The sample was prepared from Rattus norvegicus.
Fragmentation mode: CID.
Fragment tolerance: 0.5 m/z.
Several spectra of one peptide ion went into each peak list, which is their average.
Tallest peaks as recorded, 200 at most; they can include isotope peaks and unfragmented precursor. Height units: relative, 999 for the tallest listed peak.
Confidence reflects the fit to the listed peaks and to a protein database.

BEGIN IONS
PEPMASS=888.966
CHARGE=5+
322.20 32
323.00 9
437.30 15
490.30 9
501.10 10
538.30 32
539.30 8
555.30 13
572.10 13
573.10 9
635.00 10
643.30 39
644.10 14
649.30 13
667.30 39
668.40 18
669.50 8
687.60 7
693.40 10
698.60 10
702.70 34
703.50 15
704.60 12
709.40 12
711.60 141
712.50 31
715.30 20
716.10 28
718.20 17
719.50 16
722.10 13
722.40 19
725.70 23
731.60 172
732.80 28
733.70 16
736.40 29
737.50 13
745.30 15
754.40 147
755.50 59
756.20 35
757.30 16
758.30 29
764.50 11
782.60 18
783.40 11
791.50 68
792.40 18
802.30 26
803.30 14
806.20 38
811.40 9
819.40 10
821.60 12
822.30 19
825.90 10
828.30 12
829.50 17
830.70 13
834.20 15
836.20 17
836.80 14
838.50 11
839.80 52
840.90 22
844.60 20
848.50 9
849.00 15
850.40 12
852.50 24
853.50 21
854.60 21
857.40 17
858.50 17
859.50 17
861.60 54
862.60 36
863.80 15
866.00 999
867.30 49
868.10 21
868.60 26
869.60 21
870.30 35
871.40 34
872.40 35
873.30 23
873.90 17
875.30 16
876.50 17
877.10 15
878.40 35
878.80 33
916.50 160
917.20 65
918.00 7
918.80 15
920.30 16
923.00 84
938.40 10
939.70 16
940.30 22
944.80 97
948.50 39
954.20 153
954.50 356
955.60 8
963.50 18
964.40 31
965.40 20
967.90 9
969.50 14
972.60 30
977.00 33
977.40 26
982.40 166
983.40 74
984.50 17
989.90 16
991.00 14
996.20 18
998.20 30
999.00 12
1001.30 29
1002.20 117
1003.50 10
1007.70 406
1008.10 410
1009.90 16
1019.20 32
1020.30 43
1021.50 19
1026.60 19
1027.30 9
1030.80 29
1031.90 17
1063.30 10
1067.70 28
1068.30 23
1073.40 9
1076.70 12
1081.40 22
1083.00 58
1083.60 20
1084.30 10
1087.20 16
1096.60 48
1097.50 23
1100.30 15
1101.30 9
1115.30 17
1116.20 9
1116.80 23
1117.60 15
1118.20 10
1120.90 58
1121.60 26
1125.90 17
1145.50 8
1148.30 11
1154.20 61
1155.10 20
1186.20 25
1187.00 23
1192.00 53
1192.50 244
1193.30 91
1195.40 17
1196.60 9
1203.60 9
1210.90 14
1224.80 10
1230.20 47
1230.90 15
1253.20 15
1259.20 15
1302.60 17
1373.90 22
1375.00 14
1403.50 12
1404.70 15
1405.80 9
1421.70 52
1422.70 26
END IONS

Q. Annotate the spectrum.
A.
mz,ion
322.20,y2 +FR
538.30,y4 +TD
667.30,y5 +E
754.40,y6 +S
867.30,y7 +I
982.40,y8 +D
1081.40,y9 +V
1421.70,y12 +PEN
711.60,y12(2+)
1096.60,b20(2+)
731.60,b20(3+)
916.50,b25(3+)
954.50,b26(3+) +I
1007.70,b27(3+) +C(cam)
1192.50,b32(3+)
964.40,y8-H2O
539.30,y4 iso1
668.40,y5 iso1
755.50,y6 iso1
965.40,y8-H2O iso1
983.40,y8 iso1
1422.70,y12 iso1

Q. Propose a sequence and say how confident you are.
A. DSDGDGRGDAC(cam)KDDFDHDNVPDIDDIC(cam)PENVDISETDFR - very high, 98%

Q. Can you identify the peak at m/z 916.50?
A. Ion: b25(3+). m/z: 916.50. Corresponds to the first 25 residues (DSDGDGRGDACKDDFDHDNVPDIDD), charge 3+.

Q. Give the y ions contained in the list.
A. y2, y4, y5, y6, y7, y8, y9 and y12.